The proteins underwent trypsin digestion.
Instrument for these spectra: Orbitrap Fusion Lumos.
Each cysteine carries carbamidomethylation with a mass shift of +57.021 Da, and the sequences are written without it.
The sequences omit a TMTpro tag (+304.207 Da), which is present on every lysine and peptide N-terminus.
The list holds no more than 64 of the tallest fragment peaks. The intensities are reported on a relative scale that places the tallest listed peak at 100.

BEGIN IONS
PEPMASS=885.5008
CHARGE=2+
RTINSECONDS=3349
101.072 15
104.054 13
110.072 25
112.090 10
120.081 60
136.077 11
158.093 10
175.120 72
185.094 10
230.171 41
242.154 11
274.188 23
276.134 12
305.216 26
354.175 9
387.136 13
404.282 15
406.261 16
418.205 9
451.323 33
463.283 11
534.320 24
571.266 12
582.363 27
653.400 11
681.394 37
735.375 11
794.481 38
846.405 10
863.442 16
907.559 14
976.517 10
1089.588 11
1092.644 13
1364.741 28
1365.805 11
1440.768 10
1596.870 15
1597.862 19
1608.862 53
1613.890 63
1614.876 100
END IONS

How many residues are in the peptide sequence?
Length: 13 residues.

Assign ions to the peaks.
175.12 = y1 | 418.21 = y3 | 735.38 = y6 | 863.44 = y7 | 976.52 = y8 | 1089.59 = y9 | 1364.74 = y12 | 406.26 = b1 | 463.28 = b2 | 534.32 = b3 | 681.39 = b4 | 794.48 = b5 | 907.56 = b6 | 1092.64 = b8 | 158.09 = y1-NH3 | 846.41 = y7-NH3 | 276.13 = GAF internal | 101.07 = imm Q | 120.08 = imm F | 305.22 = tag ion

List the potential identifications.
TGAFLLQGFIQDR
ID confidence: 99%

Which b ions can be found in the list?
b1, b2, b3, b4, b5, b6 and b8.

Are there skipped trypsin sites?
No missed cleavages.

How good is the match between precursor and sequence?
Using the theoretical m/z of 885.4971, one obtains an error of +4.2 ppm.

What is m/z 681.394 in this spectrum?
m/z 681.394 corresponds to b4, i.e. the first 4 residues (TGAF), charge 1+.